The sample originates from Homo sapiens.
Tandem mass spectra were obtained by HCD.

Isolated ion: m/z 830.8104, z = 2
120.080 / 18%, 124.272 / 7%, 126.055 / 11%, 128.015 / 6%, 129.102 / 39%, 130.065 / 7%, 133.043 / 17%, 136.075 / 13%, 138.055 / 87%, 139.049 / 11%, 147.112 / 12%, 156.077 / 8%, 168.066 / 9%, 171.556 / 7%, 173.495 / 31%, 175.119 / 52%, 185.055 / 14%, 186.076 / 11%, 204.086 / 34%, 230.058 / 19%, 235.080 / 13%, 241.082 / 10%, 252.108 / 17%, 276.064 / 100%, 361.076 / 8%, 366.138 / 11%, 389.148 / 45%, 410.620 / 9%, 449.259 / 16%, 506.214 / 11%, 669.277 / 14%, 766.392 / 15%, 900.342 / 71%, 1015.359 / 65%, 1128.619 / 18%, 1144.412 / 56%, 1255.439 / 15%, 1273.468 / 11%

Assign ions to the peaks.
y1 175.119
y4 506.214
y5 669.277
y7 900.342
y9 1144.412
b2 276.064
b3 389.148
y10-NH3 1255.439
a1 133.043
imm(Y) 136.075

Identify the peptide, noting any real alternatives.
C[+57.0215]DLQEDAC[+57.0215]YNC[+57.0215]GR
Estimated confidence: 99%